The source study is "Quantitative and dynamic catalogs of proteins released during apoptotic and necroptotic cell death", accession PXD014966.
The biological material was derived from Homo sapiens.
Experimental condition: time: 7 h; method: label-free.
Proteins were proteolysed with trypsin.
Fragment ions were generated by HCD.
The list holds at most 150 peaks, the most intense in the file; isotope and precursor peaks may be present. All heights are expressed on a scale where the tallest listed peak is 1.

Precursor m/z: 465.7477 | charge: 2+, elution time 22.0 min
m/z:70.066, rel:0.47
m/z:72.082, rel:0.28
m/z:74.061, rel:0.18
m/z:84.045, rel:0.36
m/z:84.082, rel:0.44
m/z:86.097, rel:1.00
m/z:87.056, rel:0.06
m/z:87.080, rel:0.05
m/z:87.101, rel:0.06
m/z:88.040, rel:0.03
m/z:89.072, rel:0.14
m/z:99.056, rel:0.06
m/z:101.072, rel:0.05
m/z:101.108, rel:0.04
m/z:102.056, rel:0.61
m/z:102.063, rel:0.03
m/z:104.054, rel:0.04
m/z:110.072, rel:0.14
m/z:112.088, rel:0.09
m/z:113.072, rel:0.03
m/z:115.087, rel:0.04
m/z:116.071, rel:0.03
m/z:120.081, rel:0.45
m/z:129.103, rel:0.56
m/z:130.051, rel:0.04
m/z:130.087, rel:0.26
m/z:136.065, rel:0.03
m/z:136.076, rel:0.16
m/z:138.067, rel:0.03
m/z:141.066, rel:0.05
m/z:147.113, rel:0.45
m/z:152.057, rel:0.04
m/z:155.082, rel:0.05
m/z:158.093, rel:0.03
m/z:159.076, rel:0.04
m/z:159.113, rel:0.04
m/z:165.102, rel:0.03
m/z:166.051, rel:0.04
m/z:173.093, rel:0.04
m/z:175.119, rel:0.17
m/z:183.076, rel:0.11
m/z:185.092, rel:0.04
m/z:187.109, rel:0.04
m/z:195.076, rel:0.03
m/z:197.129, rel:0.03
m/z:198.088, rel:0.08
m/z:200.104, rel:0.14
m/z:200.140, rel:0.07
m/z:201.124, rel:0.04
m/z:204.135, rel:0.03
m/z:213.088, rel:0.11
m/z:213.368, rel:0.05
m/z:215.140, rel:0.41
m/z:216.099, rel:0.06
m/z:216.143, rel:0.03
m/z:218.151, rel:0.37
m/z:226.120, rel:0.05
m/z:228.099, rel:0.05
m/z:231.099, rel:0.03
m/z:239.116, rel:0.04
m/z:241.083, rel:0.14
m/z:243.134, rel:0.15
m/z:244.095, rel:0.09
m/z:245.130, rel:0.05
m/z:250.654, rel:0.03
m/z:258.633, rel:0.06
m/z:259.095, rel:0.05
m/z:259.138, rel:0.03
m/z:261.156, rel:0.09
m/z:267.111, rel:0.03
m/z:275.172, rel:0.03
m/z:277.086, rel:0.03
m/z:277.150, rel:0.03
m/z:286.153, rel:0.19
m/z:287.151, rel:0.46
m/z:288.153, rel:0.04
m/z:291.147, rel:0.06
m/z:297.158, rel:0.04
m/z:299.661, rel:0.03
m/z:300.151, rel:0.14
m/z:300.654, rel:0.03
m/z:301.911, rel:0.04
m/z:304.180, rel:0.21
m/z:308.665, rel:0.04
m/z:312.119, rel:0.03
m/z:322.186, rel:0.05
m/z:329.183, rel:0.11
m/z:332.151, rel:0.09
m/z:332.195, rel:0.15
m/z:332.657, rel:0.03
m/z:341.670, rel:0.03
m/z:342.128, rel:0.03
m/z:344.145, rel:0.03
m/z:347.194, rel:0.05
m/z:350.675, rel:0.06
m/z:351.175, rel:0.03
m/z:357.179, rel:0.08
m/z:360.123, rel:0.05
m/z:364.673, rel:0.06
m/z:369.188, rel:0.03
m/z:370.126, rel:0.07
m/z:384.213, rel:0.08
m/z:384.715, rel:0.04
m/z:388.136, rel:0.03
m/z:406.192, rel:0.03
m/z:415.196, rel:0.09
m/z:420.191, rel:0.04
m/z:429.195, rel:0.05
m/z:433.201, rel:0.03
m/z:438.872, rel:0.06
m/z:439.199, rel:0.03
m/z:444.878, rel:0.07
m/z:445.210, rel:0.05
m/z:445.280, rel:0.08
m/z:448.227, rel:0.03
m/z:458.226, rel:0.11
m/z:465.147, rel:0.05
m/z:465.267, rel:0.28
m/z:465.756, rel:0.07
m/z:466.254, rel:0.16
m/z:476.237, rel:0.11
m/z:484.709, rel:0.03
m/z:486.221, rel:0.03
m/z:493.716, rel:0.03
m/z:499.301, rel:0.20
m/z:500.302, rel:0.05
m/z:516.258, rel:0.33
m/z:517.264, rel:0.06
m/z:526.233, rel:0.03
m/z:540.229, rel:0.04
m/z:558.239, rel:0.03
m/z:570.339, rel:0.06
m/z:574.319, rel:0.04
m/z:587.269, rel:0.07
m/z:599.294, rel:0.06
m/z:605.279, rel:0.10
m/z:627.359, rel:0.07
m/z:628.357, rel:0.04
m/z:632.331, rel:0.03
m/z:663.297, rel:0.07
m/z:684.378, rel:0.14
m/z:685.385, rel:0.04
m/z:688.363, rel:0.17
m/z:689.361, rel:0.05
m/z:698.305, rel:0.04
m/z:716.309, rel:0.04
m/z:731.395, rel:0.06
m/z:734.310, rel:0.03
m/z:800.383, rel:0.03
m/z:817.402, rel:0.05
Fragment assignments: 147.113 -> y1+ | 261.156 -> y2+ | 332.195 -> y3+ | 445.280 -> y4+ | 574.319 -> y5+ | 688.363 -> y6+ | 817.402 -> y7+ | 243.134 -> b2+ | 357.179 -> b3+ | 486.221 -> b4+ | 599.294 -> b5+ | 129.103 -> y1-H2O+ | 130.087 -> y1-NH3+ | 800.383 -> y7-NH3+ | 215.140 -> a2+ | 329.183 -> a3+ | 458.226 -> a4+ | 84.045 -> E-H2O immonium | 84.082 -> K-NH3 immonium | 86.097 -> L/I immonium | 87.056 -> N immonium | 101.108 -> K immonium | 102.056 -> E immonium | 87.101 -> L/I immonium M+1 | 216.143 -> a2+ M+1 | 689.361 -> y6+ M+1
Proposed sequence: LENEIANK
Confidence: 0.98
Chemical formula: C39H67N11O15
Error: -1.0 ppm
Intensity explained: 36%
Stretches of unproven order: none
Likely interfering peptide: FRPDM[Oxidation]EEEEAK, 3+, precursor 466.21. Ions: 218.151 -> y2+ | 304.180 -> b2+ | 347.194 -> y3+ | 476.237 -> y4+ | 516.258 -> b4+ | 605.279 -> y5+